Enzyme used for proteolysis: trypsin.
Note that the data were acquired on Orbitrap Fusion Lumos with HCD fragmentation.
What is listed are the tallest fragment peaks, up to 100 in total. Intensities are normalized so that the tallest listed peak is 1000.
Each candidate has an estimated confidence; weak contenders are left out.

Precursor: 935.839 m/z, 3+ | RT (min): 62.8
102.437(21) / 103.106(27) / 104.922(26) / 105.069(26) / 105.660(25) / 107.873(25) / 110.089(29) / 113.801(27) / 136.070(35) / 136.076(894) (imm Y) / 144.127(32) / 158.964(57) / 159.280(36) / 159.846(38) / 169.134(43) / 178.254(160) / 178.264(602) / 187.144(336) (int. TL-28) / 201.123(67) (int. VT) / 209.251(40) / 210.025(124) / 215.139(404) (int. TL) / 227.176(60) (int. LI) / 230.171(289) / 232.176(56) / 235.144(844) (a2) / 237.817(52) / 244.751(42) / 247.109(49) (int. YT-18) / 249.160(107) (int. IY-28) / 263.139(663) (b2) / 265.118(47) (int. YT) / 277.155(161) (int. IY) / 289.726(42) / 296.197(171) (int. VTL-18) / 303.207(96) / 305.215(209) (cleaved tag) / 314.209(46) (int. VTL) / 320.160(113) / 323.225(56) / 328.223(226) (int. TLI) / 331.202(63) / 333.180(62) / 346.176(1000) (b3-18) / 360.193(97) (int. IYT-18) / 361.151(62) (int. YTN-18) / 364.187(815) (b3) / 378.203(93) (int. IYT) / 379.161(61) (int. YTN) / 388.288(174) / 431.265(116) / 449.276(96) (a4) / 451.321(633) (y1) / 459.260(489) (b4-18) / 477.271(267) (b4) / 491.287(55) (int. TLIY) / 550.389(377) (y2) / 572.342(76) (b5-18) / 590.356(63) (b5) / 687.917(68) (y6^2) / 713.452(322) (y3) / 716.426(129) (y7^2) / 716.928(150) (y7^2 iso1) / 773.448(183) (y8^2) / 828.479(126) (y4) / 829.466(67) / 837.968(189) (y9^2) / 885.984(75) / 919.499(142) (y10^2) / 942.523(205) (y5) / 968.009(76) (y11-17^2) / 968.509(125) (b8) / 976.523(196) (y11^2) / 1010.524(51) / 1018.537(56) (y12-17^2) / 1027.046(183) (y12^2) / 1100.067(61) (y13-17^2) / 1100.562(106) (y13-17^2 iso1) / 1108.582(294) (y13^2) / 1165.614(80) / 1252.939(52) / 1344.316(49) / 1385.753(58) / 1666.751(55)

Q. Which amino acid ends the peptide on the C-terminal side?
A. K = lysine.

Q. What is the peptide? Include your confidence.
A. YVTLIYTNYENGK[+304.2071]NDYVK[+304.2071]
Certainty: 0.99
Alternatives: n/a

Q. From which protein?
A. Glutathione S-transferase P 1 (Gstp1, P19157), residues 104 to 121.

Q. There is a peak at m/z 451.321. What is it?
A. Peak at m/z 451.321, assigned y1: the last residue (K), charge 1+.